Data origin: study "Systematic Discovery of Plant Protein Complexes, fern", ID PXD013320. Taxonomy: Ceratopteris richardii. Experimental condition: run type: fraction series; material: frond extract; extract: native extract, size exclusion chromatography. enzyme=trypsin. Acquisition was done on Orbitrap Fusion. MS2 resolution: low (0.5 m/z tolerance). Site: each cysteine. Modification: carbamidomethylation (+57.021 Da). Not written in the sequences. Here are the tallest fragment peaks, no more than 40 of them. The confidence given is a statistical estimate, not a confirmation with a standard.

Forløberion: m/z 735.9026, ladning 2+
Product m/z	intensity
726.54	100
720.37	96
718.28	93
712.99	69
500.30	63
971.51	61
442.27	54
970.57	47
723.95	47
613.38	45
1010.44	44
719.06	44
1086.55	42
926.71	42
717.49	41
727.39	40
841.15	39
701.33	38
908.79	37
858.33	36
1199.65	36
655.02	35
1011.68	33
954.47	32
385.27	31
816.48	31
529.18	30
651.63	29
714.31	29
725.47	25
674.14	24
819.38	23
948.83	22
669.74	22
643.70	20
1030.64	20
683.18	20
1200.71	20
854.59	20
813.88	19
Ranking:
1) NSDAIMLLLDLPR (firm)
Mods: none; Elemental formula: C64H111N17O20S; Theoretical neutral mass: 1469.7912 Da; Intensity explained: 30%; From protein: 4-hydroxy-3-methylbut-2-en-1-yl diphosphate synthase (ferredoxin), chloroplastic (KP509_17G077300, A0A8T2SWD7); Residues: 538-550; Organism: Ceratopteris richardii; Precursor neutral mass: 1469.791 Da
What each peak is: y3 at 385.27; y4 at 500.30; y5 at 613.38; y6 at 726.54; b8 at 858.33; y8 at 970.57; b9 at 971.51; b10 at 1086.55; b11 at 1199.65; b11 isotope at 1200.71